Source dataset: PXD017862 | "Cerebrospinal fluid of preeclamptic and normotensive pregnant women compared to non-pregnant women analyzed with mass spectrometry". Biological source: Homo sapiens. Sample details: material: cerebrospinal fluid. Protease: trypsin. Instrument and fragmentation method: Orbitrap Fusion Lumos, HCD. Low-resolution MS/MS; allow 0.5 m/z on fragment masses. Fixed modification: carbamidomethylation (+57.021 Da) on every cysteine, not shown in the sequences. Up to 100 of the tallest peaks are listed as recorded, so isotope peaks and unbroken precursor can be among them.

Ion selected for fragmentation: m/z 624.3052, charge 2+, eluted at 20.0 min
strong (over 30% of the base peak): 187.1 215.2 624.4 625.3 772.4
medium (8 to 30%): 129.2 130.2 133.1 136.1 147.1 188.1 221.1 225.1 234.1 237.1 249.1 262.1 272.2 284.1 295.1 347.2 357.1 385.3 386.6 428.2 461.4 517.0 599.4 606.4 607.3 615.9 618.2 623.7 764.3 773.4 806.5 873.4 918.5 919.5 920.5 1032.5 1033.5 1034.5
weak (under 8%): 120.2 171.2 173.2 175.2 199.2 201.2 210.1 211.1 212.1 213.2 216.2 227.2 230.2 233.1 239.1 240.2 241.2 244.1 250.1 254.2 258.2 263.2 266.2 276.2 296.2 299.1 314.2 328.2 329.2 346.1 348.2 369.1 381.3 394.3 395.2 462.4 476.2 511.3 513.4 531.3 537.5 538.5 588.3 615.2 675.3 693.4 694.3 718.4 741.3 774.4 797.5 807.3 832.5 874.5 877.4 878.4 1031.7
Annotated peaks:
175.2 → y1 +R
531.3 → y5
675.3 → y7 +GS
772.4 → y8 +P
873.4 → y9 +T
215.2 → b2 +LT
476.2 → b4 +CT
328.2 → y3-17
357.1 → b3-18
187.1 → a2
347.2 → a3
615.2 → parent-18^2
773.4 → y8+i
874.5 → y9+i
Shortlist:
  LTCTPGSGELGR, probability 99%
Elemental formula: C50H86N16O19S; Mass error: -1.4 ppm; Matched intensity: 22%; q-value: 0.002; Source protein: ATP-binding cassette sub-family A member 2 (ABCA2, Q9BZC7); Taxon: Homo sapiens; Neutral mass: 1246.596 Da